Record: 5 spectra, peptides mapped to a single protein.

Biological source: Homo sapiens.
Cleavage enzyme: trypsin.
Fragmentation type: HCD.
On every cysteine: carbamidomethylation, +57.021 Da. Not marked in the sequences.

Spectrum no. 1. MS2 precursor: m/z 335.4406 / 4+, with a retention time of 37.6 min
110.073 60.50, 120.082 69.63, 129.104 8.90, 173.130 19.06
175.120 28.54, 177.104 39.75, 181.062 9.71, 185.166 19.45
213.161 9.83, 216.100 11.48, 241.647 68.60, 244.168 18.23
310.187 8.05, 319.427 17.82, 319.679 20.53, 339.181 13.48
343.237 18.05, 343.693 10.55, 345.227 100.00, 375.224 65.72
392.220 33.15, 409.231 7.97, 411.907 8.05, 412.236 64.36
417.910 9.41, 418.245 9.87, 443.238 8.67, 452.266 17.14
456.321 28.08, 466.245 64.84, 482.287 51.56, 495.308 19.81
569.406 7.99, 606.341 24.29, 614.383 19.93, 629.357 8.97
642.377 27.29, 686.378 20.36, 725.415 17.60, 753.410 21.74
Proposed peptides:
1) SQARLPGFHGLR (prob. 99%)
What each peak is: 110.073: imm. H, 120.082: imm. F, 175.120: y1, 216.100: b2, 241.647: y4++, 343.693: y6++, 345.227: y3, 375.224: y10+++, 392.220: y7++, 417.910: y11+++, 418.245: y11+++ isotope, 443.238: b4, 482.287: y4, 629.357: y5, 686.378: y6

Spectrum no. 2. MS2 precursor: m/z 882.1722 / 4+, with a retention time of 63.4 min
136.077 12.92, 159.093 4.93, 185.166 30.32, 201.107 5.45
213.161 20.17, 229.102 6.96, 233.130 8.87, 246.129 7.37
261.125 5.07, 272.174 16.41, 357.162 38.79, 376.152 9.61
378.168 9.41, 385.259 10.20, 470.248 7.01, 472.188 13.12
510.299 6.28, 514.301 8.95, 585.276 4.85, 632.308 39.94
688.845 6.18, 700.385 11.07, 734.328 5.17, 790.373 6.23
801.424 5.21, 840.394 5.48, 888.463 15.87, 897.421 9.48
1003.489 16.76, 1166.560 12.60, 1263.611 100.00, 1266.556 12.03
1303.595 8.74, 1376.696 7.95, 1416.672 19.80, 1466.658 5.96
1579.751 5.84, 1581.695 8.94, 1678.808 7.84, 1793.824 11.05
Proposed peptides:
1) VIESVSSDGHEYIYVDPMQLPYDSTWELPR (prob. 99%)
What each peak is: 136.077: imm. Y, 159.093: imm. W, 185.166: a2, 201.107: int. PM-CO, 213.161: b2, 229.102: int. PM, 233.130: int. PY-CO, 261.125: int. PY, 272.174: y2, 357.162: int. PMQ, 376.152: int. PYD, 378.168: int. YVD, 385.259: y3, 470.248: int. PMQL, 472.188: int. DPMQ, 510.299: b5-H2O, 514.301: y4, 632.308: y10++, 688.845: y11++, 700.385: y5, 790.373: b14++, 801.424: y6, 888.463: y7, 897.421: b16++, 1003.489: y8, 1166.560: y9, 1263.611: y10, 1303.595: b12, 1376.696: y11, 1416.672: b13, 1579.751: b14, 1678.808: b15, 1793.824: b16

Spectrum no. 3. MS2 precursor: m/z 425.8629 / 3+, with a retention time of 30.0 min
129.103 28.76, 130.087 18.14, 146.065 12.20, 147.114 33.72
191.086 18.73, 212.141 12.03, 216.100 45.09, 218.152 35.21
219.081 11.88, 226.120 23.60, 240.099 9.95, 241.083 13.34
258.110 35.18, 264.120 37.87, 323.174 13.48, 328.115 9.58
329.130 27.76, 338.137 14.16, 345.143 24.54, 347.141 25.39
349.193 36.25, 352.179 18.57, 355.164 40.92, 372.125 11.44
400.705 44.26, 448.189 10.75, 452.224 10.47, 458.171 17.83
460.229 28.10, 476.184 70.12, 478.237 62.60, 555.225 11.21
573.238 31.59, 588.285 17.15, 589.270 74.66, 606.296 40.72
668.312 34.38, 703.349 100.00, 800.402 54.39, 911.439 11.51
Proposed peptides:
1) MSQEPPQEMAK (prob. 99%)
What each peak is: 129.103: y1-H2O, 130.087: y1-NH3, 147.114: y1, 191.086: a2, 216.100: int. SQ, 218.152: y2, 219.081: b2, 226.120: int. PQ, 240.099: int. QE-H2O, 258.110: int. QE, 323.174: int. PPQ, 329.130: b3-H2O, 345.143: int. SQE, 347.141: b3, 349.193: y3, 352.179: y6++, 355.164: int. QEP, 400.705: y7++, 448.189: a4, 458.171: b4-H2O, 460.229: y4-H2O, 476.184: b4, 478.237: y4, 555.225: b5-H2O, 573.238: b5, 588.285: y5-H2O, 589.270: y5-NH3, 606.296: y5, 703.349: y6, 800.402: y7, 911.439: y8-H2O

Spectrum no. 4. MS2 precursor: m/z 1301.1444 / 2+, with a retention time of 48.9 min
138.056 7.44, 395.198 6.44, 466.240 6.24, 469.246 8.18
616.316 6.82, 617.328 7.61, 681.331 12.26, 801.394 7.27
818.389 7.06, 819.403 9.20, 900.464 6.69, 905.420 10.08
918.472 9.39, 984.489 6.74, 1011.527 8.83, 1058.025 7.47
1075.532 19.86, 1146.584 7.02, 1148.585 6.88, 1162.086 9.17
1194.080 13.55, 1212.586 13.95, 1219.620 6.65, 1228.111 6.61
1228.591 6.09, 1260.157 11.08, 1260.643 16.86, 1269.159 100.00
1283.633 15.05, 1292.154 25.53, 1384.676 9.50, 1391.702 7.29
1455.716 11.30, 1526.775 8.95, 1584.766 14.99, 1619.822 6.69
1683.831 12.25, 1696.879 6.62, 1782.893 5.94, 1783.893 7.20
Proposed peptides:
1) TLGSGAFGQVVEATAHGLSHSQATM(+15.99)K (prob. 99%)
What each peak is: 395.198: y3, 466.240: y4, 469.246: b6-H2O, 616.316: b7-H2O, 617.328: y6-CH4SO, 681.331: y6, 801.394: b9-H2O, 818.389: y7, 819.403: b9, 900.464: b10-H2O, 905.420: y8, 918.472: b10, 984.489: y19++, 1011.527: y10-CH4SO, 1058.025: y20++, 1075.532: y10, 1146.584: b12, 1148.585: y11-CH4SO, 1162.086: y24-CH4SO++, 1194.080: y24++, 1212.586: y11, 1219.620: y12-CH4SO, 1228.111: b25++, 1269.159: p-CH4SO++, 1283.633: y12, 1292.154: p-H2O++, 1384.676: y13, 1455.716: y14, 1526.775: b16, 1584.766: y15, 1619.822: y16-CH4SO, 1683.831: y16, 1696.879: b18, 1782.893: y17, 1783.893: b19

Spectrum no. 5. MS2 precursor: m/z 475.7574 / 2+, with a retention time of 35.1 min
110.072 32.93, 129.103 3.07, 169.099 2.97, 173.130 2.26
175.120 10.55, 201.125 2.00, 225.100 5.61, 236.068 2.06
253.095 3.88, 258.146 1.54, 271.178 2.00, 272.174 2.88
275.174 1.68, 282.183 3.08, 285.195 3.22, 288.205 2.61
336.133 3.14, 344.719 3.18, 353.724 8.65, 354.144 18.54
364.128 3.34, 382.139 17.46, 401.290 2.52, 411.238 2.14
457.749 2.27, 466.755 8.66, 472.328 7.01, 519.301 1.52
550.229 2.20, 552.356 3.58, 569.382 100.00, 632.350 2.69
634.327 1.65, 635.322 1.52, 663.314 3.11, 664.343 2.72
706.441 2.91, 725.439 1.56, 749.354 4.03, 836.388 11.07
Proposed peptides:
1) (+42.01)-SDHPAILR (prob. 99%)
What each peak is: 110.072: imm. H, 169.099: int. PA, 175.120: y1, 225.100: int. DH-CO, 253.095: int. DH, 271.178: y2-NH3, 282.183: int. PAI, 285.195: y5++, 288.205: y2, 353.724: y6++, 354.144: a3, 364.128: b3-H2O, 382.139: b3, 401.290: y3, 411.238: y7++, 466.755: p-H2O++, 472.328: y4, 550.229: b5, 552.356: y5-NH3, 569.382: y5, 635.322: a6, 663.314: b6, 706.441: y6

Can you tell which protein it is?
Platelet-derived growth factor receptor beta (PDGFRB, P09619).

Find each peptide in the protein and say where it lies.
MSQEPPQEMAK (65-75), VIESVSSDGHEYIYVDPMQLPYDSTWELPR (568-597), TLGSGAFGQVVEATAHGLSHSQATMK (605-630), SDHPAILR (980-987), SQARLPGFHGLR (988-999).

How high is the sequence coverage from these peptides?
Coverage = 87/1106 residues = 8%.